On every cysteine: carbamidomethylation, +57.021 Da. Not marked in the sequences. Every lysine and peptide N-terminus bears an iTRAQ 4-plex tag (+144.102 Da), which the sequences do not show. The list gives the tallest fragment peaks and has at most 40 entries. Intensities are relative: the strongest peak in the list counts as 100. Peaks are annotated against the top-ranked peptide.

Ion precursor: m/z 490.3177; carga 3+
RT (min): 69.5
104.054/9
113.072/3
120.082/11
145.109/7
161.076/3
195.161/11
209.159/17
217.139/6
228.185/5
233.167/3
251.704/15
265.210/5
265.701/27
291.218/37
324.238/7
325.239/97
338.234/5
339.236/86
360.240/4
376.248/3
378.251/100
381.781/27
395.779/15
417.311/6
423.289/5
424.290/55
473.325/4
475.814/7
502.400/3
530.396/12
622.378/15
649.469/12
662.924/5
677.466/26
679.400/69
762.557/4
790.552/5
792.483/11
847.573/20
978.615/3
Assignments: y1 at 291.218, y2 at 378.251, y4 at 622.378, y5 at 679.400, y6 at 792.483, b1 at 417.311, b1++ at 209.159, b2 at 530.396, b2++ at 265.701, b3 at 677.466, b3++ at 339.236, b4 at 790.552, b4++ at 395.779, b5 at 847.573, b5++ at 424.290, b6 at 978.615, y2-H2O at 360.240, y3-H2O at 473.325, a2 at 502.400, a3 at 649.469, a4 at 762.557, imm(M) at 104.054, imm(F) at 120.082, whole tag at 145.109
Matches:
1. KLFIGMISK (99%)
Chemical formula: C61[13C]9H121N14[15N]3O14S
Theoretical neutral mass: 1467.9213 Da
Mass error: +6.8 ppm
Bond coverage: 8 of 8
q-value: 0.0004
Precursor neutral mass: 1467.931 Da
Order taken from the database: none

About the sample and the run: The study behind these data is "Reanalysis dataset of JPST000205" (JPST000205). Sample: Homo sapiens. Quantitative proteomics comparing a metastatic clone of the colorectal cancer cell line HCT116 with its non-metastatic parent clone. Samples were iTRAQ 4-plex labelled (metastatic: 116/117. Recorded for this sample: strain: HCT116; material: cells; health: colorectal cancer; itraq mix: metastatic clone (116, 117) vs non-metastatic parent clone (114, 115). Digest: trypsin. Run on LTQ Orbitrap Velos.